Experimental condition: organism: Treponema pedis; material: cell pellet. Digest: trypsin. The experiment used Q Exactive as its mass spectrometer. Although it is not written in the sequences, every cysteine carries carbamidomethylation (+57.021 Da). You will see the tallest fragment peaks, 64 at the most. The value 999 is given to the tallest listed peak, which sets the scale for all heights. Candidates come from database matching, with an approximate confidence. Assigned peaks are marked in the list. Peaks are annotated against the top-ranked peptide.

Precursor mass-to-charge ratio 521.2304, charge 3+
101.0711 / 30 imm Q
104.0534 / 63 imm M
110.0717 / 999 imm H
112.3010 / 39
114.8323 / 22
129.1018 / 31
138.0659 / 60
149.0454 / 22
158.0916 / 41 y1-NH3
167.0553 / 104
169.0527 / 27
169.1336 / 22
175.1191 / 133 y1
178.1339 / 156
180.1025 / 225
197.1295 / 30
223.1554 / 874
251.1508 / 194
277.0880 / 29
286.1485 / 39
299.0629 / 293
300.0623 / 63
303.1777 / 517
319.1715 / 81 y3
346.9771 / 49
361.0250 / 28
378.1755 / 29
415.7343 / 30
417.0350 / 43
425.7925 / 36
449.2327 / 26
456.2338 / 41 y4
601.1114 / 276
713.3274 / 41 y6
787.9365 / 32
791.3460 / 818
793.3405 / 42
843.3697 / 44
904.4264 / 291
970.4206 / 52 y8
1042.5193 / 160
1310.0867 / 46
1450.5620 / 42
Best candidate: LMEAM(ox)QEQEHGSR
Match confidence: 0.70
Other possibilities: LM(ox)EAMQEQEHGSR 0.20
The doubt is over which residue is modified.